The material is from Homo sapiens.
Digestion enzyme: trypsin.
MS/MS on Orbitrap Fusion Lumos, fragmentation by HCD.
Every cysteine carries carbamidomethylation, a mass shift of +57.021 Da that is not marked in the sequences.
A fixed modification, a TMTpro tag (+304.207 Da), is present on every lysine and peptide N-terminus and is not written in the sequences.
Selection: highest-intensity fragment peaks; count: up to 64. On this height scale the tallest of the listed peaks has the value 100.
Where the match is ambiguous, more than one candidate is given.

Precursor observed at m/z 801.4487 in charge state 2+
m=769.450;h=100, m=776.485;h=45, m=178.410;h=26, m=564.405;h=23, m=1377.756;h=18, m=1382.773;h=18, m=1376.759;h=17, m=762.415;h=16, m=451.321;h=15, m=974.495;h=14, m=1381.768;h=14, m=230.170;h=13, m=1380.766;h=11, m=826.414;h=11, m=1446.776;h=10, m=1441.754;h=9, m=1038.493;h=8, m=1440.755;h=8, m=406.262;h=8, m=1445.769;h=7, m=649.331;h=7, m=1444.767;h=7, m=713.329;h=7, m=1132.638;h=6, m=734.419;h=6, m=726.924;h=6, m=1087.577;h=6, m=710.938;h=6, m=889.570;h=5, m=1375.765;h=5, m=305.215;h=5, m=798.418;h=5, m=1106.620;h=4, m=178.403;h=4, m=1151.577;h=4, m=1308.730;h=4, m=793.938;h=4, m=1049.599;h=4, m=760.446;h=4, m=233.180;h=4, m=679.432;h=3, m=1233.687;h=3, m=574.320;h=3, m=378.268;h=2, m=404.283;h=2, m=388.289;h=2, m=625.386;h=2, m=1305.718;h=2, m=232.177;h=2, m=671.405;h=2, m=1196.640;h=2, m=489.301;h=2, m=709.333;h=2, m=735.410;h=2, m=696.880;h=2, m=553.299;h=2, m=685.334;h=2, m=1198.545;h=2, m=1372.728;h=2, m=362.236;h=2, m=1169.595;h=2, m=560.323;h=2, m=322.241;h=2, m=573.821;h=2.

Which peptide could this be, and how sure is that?
TM(+15.99)CLPDLK 99%

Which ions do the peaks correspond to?
whole tag (305.22), a1+ (378.27), b1+ (406.26), y1+ (451.32), b2-CH4SO+ (489.30), b2+ (553.30), y2+ (564.41), b3-CH4SO+ (649.33), y3+ (679.43), a3+ (685.33), b3+ (713.33), b4-CH4SO+ (762.42), precursor-CH4SO++ (769.45), y4+ (776.49), a4+ (798.42), b4+ (826.41), y5+ (889.57), b6-CH4SO+ (974.50), b6+ (1038.49), y6+ (1049.60), b7-CH4SO+ (1087.58), y7-CH4SO+ (1132.64), b7+ (1151.58), y7+ (1196.64)